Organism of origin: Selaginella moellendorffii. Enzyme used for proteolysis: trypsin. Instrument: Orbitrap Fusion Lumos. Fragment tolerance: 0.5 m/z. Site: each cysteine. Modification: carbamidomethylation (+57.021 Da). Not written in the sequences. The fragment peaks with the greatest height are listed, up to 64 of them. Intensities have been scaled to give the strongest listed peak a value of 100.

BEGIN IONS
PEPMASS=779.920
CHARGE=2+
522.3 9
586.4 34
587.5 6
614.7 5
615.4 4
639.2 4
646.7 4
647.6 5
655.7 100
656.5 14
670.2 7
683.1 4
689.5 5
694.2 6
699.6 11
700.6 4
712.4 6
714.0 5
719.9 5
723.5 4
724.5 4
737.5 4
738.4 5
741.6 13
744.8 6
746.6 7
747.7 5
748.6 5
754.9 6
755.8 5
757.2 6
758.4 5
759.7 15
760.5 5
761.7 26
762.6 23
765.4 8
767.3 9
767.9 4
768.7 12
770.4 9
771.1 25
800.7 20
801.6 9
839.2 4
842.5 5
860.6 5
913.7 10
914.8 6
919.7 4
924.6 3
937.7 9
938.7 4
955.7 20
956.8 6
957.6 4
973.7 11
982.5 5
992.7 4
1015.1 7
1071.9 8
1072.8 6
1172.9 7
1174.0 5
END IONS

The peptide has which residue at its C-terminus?
Lysine, symbol K.

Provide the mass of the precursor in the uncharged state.
The value is 1557.825 Da, the product of (m/z − 1.00728) and 2.

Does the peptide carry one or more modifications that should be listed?
No, none to report.

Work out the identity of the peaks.
y5+ = 586.4, precursor-H2O++ = 771.1, y7+ = 800.7, b10-H2O+ = 955.7, b8+ = 759.7, b8-H2O+ = 741.6, y6+ = 699.6, b10+ = 973.7, y8+ = 913.7, y7+ isotope = 801.6, y10+ = 1071.9, y11+ = 1172.9, b10-H2O+ isotope = 956.8, y8+ isotope = 914.8, y5+ isotope = 587.5, y10+ isotope = 1072.8, b8+ isotope = 760.5, b9+ = 860.6, y11+ isotope = 1174.0, b9-H2O+ = 842.5, y6+ isotope = 700.6

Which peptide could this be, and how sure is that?
1. TADVTGTITLPENVK (very high)

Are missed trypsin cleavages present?
There are none.